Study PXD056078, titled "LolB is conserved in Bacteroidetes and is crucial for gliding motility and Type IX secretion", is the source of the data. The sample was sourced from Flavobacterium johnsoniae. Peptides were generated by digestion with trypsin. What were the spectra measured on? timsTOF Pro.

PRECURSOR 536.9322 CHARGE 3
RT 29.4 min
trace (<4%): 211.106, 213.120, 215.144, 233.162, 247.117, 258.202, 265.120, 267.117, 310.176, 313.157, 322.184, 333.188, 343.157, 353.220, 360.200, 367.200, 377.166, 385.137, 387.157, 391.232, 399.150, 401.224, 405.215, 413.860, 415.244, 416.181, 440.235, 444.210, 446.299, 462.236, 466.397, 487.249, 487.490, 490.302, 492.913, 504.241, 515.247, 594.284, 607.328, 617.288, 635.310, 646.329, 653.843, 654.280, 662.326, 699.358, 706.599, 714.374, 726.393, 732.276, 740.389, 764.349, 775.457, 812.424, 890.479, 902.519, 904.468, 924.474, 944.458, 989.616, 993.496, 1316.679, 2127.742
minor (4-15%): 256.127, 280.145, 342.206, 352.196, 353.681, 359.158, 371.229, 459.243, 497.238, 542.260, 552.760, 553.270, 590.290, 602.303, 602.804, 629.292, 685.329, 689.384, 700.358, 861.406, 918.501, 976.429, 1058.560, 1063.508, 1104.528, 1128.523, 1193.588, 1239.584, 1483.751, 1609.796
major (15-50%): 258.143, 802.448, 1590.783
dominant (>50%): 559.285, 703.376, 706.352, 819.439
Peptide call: EYIVKDGDVMHFR
Confidence in the match: probable, 90%
Precursor error: -1.1 ppm; Explained intensity: 8%; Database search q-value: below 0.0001; Protein: Ribosome-binding ATPase YchF (ychF, A5FH20); Residues: 349-361; Protein's organism: Flavobacterium johnsoniae; Observed mass: 1607.775 Da
Assigned peaks: y2 322.184, y3 459.243, y4 590.290, y7 861.406, y8 976.429, y9 1104.528, y9++ 552.760, y10++ 602.303, y11 1316.679, y12++ 740.389, b4-H2O 487.249, b11-H2O++ 635.310, a2 265.120